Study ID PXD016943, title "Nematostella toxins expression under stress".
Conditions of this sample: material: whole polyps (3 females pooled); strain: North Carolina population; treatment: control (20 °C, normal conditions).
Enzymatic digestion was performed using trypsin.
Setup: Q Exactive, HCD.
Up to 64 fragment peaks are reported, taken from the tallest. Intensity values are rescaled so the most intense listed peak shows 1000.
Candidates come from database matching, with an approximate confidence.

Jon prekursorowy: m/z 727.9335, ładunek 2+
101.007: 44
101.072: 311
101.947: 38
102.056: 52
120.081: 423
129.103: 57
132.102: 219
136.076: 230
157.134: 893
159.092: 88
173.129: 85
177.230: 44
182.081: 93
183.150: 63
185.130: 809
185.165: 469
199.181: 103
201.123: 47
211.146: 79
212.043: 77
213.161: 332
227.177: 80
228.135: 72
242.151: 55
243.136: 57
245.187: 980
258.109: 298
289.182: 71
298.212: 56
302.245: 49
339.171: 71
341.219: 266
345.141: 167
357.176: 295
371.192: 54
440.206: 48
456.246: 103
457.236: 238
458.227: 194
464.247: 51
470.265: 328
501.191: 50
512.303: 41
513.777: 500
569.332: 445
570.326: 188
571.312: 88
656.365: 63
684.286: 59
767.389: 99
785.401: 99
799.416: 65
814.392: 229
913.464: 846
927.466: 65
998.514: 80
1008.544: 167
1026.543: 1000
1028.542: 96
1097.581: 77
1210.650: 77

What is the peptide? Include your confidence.
#1 IVQEVSEQLIALL - 0.99

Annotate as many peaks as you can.
101.07 = immonium Q, 102.06 = immonium E, 132.10 = y1, 157.13 = internal IA-CO, 185.13 = internal IA, 185.17 = a2, 213.16 = b2, 227.18 = y2-H2O, 228.14 = internal VQ, 242.15 = internal QL, 245.19 = y2, 258.11 = internal QE, 298.21 = y3-H2O, 339.17 = internal VQE-H2O, 341.22 = b3, 345.14 = internal SEQ, 357.18 = internal VQE, 371.19 = internal EQL, 456.25 = internal VQEV, 458.23 = internal SEQL, 470.27 = b4, 569.33 = b5, 656.37 = b6, 767.39 = b7-H2O, 785.40 = b7, 913.46 = b8, 1008.54 = b9-H2O, 1026.54 = b9

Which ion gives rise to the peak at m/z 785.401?
Assignment for m/z 785.401: b7, i.e. the first 7 residues (IVQEVSE), charge 1+.

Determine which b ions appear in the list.
b2, b3, b4, b5, b6, b7, b8 and b9.